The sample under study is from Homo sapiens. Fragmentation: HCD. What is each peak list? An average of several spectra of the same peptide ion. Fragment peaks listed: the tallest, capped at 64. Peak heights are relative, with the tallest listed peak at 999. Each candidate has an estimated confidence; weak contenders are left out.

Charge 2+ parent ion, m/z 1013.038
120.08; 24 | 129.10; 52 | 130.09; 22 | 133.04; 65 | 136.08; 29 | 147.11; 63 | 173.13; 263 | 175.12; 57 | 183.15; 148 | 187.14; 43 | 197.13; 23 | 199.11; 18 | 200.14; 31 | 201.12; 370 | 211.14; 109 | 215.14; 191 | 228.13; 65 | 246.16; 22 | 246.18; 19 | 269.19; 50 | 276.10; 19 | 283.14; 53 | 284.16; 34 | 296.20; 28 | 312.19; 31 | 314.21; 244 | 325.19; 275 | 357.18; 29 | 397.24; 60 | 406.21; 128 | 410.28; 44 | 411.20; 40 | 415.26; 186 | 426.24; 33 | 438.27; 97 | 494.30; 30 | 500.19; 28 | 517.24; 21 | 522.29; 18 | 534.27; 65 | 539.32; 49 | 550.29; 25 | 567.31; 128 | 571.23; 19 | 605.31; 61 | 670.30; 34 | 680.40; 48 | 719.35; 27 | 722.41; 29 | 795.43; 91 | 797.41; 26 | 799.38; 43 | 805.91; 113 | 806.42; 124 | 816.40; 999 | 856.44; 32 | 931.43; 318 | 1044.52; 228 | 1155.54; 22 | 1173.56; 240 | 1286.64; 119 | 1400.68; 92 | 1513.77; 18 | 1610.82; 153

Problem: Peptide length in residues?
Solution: Length: 18 residues.

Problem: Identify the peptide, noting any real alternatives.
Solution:
* SLLTPLNLEIDPNAQC(+57.02)VK (99%)

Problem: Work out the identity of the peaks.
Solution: y1+ 147.11; y2+ 246.18; y3+ 406.21; y4+ 534.27; y5+ 605.31; y6+ 719.35; y7+ 816.40; y8+ 931.43; y9+ 1044.52; y10+ 1173.56; y11+ 1286.64; y12+ 1400.68; y13+ 1513.77; y14+ 1610.82; y14++ 805.91; y15++ 856.44; b2+ 201.12; b3+ 314.21; b4+ 415.26; y1-H2O+ 129.10; y1-NH3+ 130.09; y4-NH3+ 517.24; y7-NH3+ 799.38; y10-H2O+ 1155.54; y14-NH3++ 797.41; b3-H2O+ 296.20; b4-H2O+ 397.24; b5-H2O+ 494.30; b7-NH3+ 722.41; a2+ 173.13; int. PL-CO 183.15; int. LT-CO 187.14; int. LT-H2O 197.13; int. TP 199.11; int. LN-CO 200.14; int. PL 211.14; int. LT 215.14; int. LN 228.13; int. PNA 283.14; int. LTP 312.19; int. PLN 325.19; int. NLE 357.18; int. PNAQ 411.20; int. TPLN 426.24; int. PLNL 438.27; int. PLNLE 567.31; int. PNAQC(+57.02) 571.23; int. PNAQC(+57.02)V 670.30; int. PLNLEI 680.40; imm. C(cam) 133.04; y14++ M+1 806.42

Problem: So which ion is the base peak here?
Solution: m/z 816.40, ion y7+, the last 7 residues (PNAQCVK), charge 1+.

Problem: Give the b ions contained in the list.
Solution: b2, b3 and b4.

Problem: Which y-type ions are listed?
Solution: y1, y2, y3, y4, y5, y6, y7, y8, y9, y10, y11, y12, y13, y14 and y15.